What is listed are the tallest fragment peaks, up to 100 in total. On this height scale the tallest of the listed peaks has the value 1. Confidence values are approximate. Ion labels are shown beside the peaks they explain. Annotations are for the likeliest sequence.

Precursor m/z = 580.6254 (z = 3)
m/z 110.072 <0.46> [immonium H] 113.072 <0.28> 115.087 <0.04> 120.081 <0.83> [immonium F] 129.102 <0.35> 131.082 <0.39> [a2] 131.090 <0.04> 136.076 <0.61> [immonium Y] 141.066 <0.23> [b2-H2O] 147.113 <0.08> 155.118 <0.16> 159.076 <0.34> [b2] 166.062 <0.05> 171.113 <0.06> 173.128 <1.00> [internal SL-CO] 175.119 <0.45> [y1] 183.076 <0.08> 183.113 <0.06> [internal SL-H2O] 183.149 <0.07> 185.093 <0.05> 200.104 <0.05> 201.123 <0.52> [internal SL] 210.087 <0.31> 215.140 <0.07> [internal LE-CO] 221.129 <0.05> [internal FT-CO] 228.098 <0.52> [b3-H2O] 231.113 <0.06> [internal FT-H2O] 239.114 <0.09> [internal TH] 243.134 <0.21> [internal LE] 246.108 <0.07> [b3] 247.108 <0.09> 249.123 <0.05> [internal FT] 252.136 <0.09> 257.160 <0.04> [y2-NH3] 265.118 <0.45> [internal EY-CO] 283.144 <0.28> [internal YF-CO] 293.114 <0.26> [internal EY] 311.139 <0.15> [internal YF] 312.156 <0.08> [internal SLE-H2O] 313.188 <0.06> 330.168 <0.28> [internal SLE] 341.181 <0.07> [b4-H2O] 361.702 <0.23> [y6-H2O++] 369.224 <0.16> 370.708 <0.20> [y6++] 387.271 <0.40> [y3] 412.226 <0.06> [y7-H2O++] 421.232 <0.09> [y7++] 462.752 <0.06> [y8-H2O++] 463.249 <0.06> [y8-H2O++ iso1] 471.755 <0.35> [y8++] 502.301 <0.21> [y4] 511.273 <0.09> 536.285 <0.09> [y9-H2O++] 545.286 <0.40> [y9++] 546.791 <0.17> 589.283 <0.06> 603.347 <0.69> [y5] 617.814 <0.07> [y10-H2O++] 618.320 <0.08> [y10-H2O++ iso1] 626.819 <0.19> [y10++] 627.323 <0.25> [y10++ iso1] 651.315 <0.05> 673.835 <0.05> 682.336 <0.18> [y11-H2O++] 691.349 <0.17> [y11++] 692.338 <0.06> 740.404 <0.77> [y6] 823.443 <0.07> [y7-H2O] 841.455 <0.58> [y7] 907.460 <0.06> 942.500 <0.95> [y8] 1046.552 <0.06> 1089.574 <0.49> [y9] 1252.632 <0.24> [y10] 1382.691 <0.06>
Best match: GTSLEYFTTHTDLVR, very strong
Modified residues: none
Molecular formula: C77H118N20O26
Monoisotopic mass: 1738.8526 Da
Bonds covered: 12 of 14
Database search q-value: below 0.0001
Protein: dihydropyrimidine dehydrogenase (NADP(+)) (PYD1A, Q8H6B5)
Taxon: Solanum lycopersicum
Measured neutral mass: 1738.854 Da
Stretches of unproven order: G1-T2, L13-V14

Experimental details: The material is from Solanum lycopersicum. Proteolysis: trypsin. Instrument | Q Exactive.